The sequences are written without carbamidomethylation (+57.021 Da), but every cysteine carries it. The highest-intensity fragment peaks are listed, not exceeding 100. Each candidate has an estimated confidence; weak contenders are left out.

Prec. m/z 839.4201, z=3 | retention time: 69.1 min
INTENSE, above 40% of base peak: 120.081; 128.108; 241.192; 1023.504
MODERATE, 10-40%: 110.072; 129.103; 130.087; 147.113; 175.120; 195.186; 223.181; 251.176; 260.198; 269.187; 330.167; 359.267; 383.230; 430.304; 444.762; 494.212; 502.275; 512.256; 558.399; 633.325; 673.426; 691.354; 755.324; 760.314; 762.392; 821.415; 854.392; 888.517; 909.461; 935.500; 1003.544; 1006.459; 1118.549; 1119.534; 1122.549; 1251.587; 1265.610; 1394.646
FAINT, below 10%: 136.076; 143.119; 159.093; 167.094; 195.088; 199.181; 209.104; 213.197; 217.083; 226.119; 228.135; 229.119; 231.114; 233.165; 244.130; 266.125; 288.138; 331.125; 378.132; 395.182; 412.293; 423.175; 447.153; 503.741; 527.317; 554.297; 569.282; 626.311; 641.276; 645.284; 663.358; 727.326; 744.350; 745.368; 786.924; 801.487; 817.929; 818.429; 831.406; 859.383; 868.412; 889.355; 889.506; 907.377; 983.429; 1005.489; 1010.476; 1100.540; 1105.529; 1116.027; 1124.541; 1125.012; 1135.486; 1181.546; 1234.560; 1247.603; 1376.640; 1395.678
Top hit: (+42.01)-ILNNGHAFNVEFDDSQDKAVLK, probability 0.99
Elemental formula: C111H170N30O37
Theoretical neutral mass: 2515.2343 Da
Backbone bonds with an ion: 17 of 21
Ions assigned: 110.072: imm H | 120.081: imm F | 128.108: a(1) | 129.103: y(1)-H2O | 130.087: y(1)-NH3 | 147.113: y(1) | 167.094: int(GH-CO) | 195.088: int(GH) | 209.104: int(HA) | 228.135: int(LN) | 229.119: int(VE) | 241.192: a(2) | 244.130: int(DK) | 251.176: b(2)-H2O | 260.198: y(2) | 266.125: int(GHA) | 269.187: b(2) | 331.125: int(DSQ) | 359.267: y(3) | 378.132: int(FDD) | 383.230: b(3) | 412.293: y(4)-H2O | 423.175: int(NNGH) | 430.304: y(4) | 444.762: y(8)^2 | 502.275: y(9)^2 | 503.741: b(9)-NH3^2 | 512.256: b(9)^2 | 554.297: b(5) | 558.399: y(5) | 626.311: b(11)^2 | 633.325: y(11)^2 | 663.358: a(6) | 673.426: y(6) | 691.354: b(6) | 745.368: b(7)-NH3 | 762.392: b(7) | 801.487: y(7) | 888.517: y(8) | 909.461: b(8) | 1003.544: y(9) | 1005.489: b(9)-H2O | 1023.504: b(9) | 1116.027: y(20)-NH3^2 | 1124.541: y(20)^2

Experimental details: Organism(s): Homo sapiens. Recorded for this sample: clinical group: histologically normal; time: adult; material: retina; extract: SDS-PAGE gel protein fractionation; method: gel fractionation, LTQ Orbitrap Elite; fraction: 18. The protein sample was treated with trypsin for digestion. MS/MS fragmentation: HCD.